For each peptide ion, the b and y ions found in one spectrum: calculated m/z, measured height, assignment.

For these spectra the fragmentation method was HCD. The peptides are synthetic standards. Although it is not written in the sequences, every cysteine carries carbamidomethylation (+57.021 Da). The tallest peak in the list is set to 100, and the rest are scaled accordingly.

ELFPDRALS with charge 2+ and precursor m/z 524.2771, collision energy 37
106.050[4] "y1+"
219.134[1] "y2+"
243.134[20] "b2+"
329.680[21] "y6++"
390.202[1] "b3+"
403.214[2] "y7++"
446.272[12] "y4+"
561.299[12] "y5+"
658.352[100] "y6+"
758.383[1] "b6+"
805.420[25] "y7+"
829.420[1] "b7+"
918.504[1] "y8+"
942.504[1] "b8+"

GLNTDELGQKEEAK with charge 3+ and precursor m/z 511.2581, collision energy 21
147.113[1] "y1+"
171.113[14] "b2+"
218.150[2] "y2+"
285.156[2] "b3+"
347.193[1] "y3+"
366.698[1] "y6++"
386.203[1] "b4+"
395.209[1] "y7++"
451.751[1] "y8++"
476.235[1] "y4+"
501.230[1] "b5+"
516.272[2] "y9++"
573.786[8] "y10++"
604.330[1] "y5+"
624.309[19] "y11++"
657.812[1] "b12++"
681.331[100] "y12++"
737.873[1] "y13++"
743.357[1] "b7+"
789.410[1] "y7+"
902.494[1] "y8+"

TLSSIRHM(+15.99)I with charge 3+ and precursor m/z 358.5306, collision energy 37
132.102[31] "y1+"
215.139[97] "b2+"
279.137[16] "y2+"
386.710[6] "y6++"
398.227[39] "b7++"
416.196[14] "y3+"
430.226[9] "y7++"
572.297[26] "y4+"
685.381[11] "y5+"
772.413[12] "y6+"
795.447[100] "b7+"
859.445[15] "y7+"

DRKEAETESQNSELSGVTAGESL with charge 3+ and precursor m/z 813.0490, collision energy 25
132.102[26] "y1+"
219.134[96] "y2+"
577.283[14] "y6+"
752.829[25] "b13++"
809.371[16] "b14++"
852.887[23] "b15++"
881.398[28] "b16++"
930.932[54] "b17++"
959.443[20] "b8+"
981.456[43] "b18++"
1016.975[45] "b19++"
1045.485[25] "b20++"
1110.007[100] "b21++"
1153.523[18] "b22++"

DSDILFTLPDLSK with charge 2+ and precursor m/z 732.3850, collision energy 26
147.113[1] "y1+"
203.066[3] "b2+"
234.145[5] "y2+"
318.093[60] "b3+"
347.229[3] "y3+"
431.177[55] "b4+"
460.758[1] "y8++"
462.256[1] "y4+"
517.300[1] "y9++"
544.261[29] "b5+"
559.309[46] "y5+"
573.842[1] "y10++"
631.356[1] "y11++"
672.393[22] "y6+"
691.330[10] "b6+"
773.440[52] "y7+"
792.377[6] "b7+"
905.461[2] "b8+"
920.509[100] "y8+"
1033.593[71] "y9+"
1146.677[4] "y10+"
1230.625[1] "b11+"
1261.704[2] "y11+"

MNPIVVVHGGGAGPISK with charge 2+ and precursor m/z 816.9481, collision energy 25
147.113[14] "y1+"
234.145[16] "y2+"
246.091[14] "b2+"
343.143[13] "b3+"
456.228[14] "b4+"
555.296[11] "b5+"
589.338[8] "y13++"
654.364[25] "b6+"
694.406[100] "y15++"
700.379[6] "b15++"
743.405[20] "y9+"
753.433[10] "b7+"
880.464[38] "y10+"
890.492[12] "b8+"
979.532[24] "y11+"
1078.600[28] "y12+"
1177.669[19] "y13+"
1387.806[13] "y15+"
1399.751[14] "b15+"

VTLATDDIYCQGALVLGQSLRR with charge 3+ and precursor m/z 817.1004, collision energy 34
175.119[42] "y1+"
201.123[49] "b2+"
314.207[7] "b3+"
385.245[7] "b4+"
585.359[7] "y11++"
649.389[16] "y12++"
729.404[28] "y13++"
810.936[82] "y14++"
867.478[68] "y15++"
924.991[59] "y16++"
982.505[47] "y17++"
1033.028[100] "y18++"
1068.547[80] "y19++"
1125.089[38] "y20++"
1175.613[17] "y21++"

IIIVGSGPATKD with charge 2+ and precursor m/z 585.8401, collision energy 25
134.045[1] "y1+"
227.175[100] "b2+"
262.140[7] "y2+"
340.259[49] "b3+"
363.187[4] "y3+"
366.680[1] "y8++"
416.214[2] "y9++"
434.225[1] "y4+"
439.328[12] "b4+"
472.756[24] "y10++"
496.349[3] "b5+"
519.321[1] "b11++"
529.298[2] "y11++"
531.277[5] "y5+"
583.381[1] "b6+"
588.299[7] "y6+"
640.403[1] "b7+"
675.331[9] "y7+"
732.352[58] "y8+"
808.493[1] "b9+"
831.421[42] "y9+"
909.540[2] "b10+"
944.505[58] "y10+"
1057.589[3] "y11+"

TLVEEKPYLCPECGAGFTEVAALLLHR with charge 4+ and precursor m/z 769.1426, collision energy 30
175.119[16] "y1+"
215.139[79] "b2+"
312.178[19] "y2+"
314.207[13] "b3+"
397.256[7] "y7++"
425.262[30] "y3+"
443.250[2] "b4+"
446.790[4] "y8++"
538.346[34] "y4+"
561.835[4] "y10++"
572.293[3] "b5+"
614.317[28] "y17+++"
651.430[27] "y5+"
663.880[8] "y12++"
667.661[3] "y18+++"
699.399[7] "y13++"
722.467[43] "y6+"
727.909[17] "y14++"
793.504[68] "y7+"
807.925[23] "y15++"
872.446[4] "y16++"
892.573[30] "y8+"
920.788[6] "y24+++"
920.972[100] "y17++"
953.810[18] "y25+++"
960.504[4] "b8+"
991.505[3] "y26+++"
1000.988[15] "y18++"
1021.615[26] "y9+"
1073.588[12] "b9+"
1122.663[34] "y10+"
1187.588[15] "y21++"
1233.618[14] "b10+"
1269.731[10] "y11+"
1326.753[17] "y12+"

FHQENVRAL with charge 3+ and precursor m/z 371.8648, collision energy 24
132.102[16] "y1+"
203.139[11] "y2+"
207.100[1] "b3++"
229.658[4] "y4++"
271.622[7] "b4++"
285.135[52] "b2+"
286.679[1] "y5++"
328.643[9] "b5++"
359.240[100] "y3+"
378.177[1] "b6++"
413.193[31] "b3+"
456.228[13] "b7++"
458.309[71] "y4+"
491.746[12] "b8++"
542.236[28] "b4+"
572.352[23] "y5+"
656.279[22] "b5+"
701.394[1] "y6+"
829.453[1] "y7+"

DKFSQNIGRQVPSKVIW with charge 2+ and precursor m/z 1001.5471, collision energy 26
205.097[1] "y1+"
244.129[1] "b2+"
318.181[2] "y2+"
391.198[2] "b3+"
478.230[1] "b4+"
545.345[2] "y4+"
632.377[1] "y5+"
637.336[2] "b11++"
685.862[1] "b12++"
729.429[15] "y6+"
762.936[1] "y13++"
793.426[32] "b14++"
806.452[1] "y14++"
828.498[1] "y7+"
833.415[3] "b7+"
842.960[71] "b15++"
879.986[4] "y15++"
899.502[100] "b16++"
944.034[10] "y16++"
1169.679[3] "y10+"
1174.596[2] "b10+"
1273.665[20] "b11+"
1457.750[1] "b13+"